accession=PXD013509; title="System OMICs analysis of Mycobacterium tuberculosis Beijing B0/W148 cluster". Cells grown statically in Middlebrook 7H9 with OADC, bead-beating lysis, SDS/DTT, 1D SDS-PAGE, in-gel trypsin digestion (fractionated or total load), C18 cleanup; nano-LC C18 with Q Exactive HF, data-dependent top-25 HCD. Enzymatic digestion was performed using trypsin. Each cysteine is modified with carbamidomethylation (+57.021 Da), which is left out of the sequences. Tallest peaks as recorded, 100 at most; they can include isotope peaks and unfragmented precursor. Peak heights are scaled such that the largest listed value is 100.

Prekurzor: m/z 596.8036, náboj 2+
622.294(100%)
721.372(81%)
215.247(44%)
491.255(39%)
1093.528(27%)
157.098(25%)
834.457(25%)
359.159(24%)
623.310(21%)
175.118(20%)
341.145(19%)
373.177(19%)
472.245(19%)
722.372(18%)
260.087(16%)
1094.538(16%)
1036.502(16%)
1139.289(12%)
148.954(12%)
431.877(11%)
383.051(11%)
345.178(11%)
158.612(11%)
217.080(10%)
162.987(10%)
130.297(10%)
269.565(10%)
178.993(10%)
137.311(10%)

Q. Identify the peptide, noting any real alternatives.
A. VGSDLVMSASAR, high

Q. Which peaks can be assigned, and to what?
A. b2 157.098; y1 175.118; internal GSD 260.087; b4-H2O 341.145; b4 359.159; b5 472.245; y5 491.255; y6 622.294; y7 721.372; y7+i 722.372; y8 834.457; y10 1036.502; y11 1093.528; y11+i 1094.538

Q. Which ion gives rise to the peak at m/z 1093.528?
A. m/z 1093.528, ion y11, the last 11 residues (GSDLVMSASAR), charge 1+.